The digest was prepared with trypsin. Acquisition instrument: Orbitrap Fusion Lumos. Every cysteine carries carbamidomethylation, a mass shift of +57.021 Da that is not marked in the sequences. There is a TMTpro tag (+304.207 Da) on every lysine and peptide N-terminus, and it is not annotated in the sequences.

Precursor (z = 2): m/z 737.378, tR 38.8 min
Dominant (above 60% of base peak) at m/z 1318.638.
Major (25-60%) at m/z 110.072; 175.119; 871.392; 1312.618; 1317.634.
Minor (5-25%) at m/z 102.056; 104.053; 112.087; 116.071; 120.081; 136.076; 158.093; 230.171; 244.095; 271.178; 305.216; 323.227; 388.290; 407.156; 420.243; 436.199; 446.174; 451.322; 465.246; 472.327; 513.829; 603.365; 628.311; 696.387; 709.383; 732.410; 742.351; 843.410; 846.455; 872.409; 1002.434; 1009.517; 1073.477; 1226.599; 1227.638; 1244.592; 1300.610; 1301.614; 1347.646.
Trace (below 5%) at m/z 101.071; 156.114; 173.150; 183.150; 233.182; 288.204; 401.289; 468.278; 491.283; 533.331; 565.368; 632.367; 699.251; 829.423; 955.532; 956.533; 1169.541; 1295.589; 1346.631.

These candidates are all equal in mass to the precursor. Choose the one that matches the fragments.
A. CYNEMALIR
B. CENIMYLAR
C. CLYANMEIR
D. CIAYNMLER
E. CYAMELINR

Chosen: A (CYNEMALIR). Per candidate, the matched b and y ions number 14 for A, 3 for B, 4 for C, 3 for D and 5 for E.

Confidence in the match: high
Peak labels: 175.119 y1 | 288.204 y2 | 401.289 y3 | 472.327 y4 | 603.365 y5 | 732.410 y6 | 846.455 y7 | 1009.517 y8 | 465.246 b1 | 628.311 b2 | 742.351 b3 | 871.392 b4 | 1002.434 b5 | 1073.477 b6 | 158.093 y1-NH3 | 271.178 y2-NH3 | 829.423 y7-NH3 | 1169.541 b7-NH3 | 407.156 int(YNE) | 446.174 int(NEMA) | 102.056 E immonium | 104.053 M immonium | 112.087 R-NH3 immonium | 136.076 Y immonium | 305.216 cleaved tag